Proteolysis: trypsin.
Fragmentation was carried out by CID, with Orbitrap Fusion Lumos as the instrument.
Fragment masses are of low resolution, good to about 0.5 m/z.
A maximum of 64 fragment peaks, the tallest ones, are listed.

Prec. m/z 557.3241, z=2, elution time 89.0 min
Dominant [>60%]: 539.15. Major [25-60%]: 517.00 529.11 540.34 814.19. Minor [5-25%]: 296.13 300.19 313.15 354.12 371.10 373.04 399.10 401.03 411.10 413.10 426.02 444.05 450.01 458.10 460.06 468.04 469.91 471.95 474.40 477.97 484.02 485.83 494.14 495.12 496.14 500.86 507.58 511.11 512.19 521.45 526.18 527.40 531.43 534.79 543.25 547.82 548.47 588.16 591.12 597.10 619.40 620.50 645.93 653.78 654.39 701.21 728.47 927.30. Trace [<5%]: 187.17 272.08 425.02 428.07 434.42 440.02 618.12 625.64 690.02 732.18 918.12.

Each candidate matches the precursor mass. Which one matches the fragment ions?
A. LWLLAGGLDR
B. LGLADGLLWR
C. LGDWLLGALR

A, LWLLAGGLDR.

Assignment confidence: 0.99
Peak annotations:
- 300.19: b2
- 413.10: b3
- 460.06: y4
- 500.86: y9 2+
- 517.00: y5
- 526.18: b4
- 548.47: p-H2O 2+
- 588.16: y6
- 597.10: b5
- 701.21: y7
- 814.19: y8